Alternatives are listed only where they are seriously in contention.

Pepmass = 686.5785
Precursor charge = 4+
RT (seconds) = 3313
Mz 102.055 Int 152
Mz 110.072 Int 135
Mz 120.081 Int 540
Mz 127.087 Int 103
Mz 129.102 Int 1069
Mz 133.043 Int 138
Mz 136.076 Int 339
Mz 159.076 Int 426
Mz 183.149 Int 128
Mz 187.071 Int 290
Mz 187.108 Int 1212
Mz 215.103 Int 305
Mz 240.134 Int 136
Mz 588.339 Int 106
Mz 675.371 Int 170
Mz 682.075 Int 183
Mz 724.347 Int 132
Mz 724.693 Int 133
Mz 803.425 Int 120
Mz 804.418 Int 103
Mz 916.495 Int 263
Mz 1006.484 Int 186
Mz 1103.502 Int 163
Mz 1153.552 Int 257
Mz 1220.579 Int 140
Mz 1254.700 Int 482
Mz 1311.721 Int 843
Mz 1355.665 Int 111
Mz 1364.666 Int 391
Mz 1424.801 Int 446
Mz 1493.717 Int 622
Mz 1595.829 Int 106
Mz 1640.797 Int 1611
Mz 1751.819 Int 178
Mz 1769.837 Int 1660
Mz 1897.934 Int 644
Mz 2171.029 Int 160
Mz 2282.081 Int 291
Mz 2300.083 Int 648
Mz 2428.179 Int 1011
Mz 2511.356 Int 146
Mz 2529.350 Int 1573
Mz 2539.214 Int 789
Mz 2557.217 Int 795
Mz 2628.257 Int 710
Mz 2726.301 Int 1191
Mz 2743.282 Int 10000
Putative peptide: DAEKELC(+57.02)KEFENQVRNGRLFC(+57.02)T (0.90)
Mods: carbamidomethylation on C7 and carbamidomethylation on C21
Calculated mass: 2742.2854 Da
Error: -0.2 ppm
Share of listed intensity explained: 69%
Bond coverage: 10 of 21
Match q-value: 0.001
From protein: Serine peptidase inhibitor, Kazal type 5 (Spink5, Q148R4)
Residues: 221-242
Organism: Mus musculus
Order not fixed by the main ion series: L6-C7, N12-T22
Assignments: 2743.28: parent | 1769.84: y14 | 1640.80: y13 | 2428.18: y19 | 2557.22: y20 | 2539.21: y20-H2O | 2628.26: y21 | 2300.08: y18 | 1897.93: y15 | 1493.72: y12 | 120.08: Imm-F | 159.08: a2 | 1364.67: y11 | 2282.08: y18-H2O | 187.07: b2 | 1006.48: y8-NH3 | 682.08: parent-H2O^4 | 1751.82: y14-H2O | 1103.50: b9 | 2171.03: y17 | 102.06: y1-H2O | 133.04: Imm-C(cam) | 724.35: y17^3

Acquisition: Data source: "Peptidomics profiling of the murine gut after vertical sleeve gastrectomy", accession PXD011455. Species of origin: Mus musculus. Sample conditions: extract: 80% acetonitrile supernatant, HLB solid phase extraction, reduced and alkylated peptides. The spectra come from peptides that were not subjected to protease digestion. Instrument for these spectra: Q Exactive.